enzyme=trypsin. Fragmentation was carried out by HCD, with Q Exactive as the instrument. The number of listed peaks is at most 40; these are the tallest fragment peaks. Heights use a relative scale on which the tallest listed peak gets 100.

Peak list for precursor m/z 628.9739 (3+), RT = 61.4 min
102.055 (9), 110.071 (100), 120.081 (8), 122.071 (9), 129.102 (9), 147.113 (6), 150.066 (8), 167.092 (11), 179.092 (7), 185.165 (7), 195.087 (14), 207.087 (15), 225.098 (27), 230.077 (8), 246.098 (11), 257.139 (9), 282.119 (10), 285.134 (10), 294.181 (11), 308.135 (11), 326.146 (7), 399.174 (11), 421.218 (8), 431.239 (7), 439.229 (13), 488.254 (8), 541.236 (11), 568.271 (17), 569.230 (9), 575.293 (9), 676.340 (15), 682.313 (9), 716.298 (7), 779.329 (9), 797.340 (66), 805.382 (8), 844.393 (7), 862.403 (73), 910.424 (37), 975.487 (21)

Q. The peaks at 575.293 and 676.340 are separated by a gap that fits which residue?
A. For a gap of 101.047, the match is threonine (T), with residue mass 101.048.

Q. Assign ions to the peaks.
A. 147.113 y1 +K | 294.181 y2 +F | 431.239 y3 +H | 575.293 y5 +SG | 676.340 y6 +T | 805.382 y7 +E | 862.403 y8 +G | 975.487 y9 +I | 225.098 b2 +HS | 326.146 b3 +T | 439.229 b4 +L | 568.271 b5 +E | 682.313 b6 +N | 797.340 b7 +D | 399.174 b7 2+ | 910.424 b8 +L | 129.102 y1-H2O | 844.393 y8-H2O | 207.087 b2-H2O | 308.135 b3-H2O | 421.218 b4-H2O | 779.329 b7-H2O | 167.092 GH-CO internal | 195.087 GH internal | 230.077 ND internal | 257.139 HF-CO internal | 282.119 SGH internal | 285.134 HF internal | 102.055 Imm-E | 110.071 Imm-H | 120.081 Imm-F

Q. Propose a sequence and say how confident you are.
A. HSTLENDLIGETSGHFK 99%

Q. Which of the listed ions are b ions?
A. b2, b3, b4, b5, b6, b7 and b8.

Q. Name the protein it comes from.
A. Annexin (Bma-nex-2, A0A4E9FUF6), residues 368 to 384.

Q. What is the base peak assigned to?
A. mz=110.071; ion=Imm-H; description=the immonium ion of histidine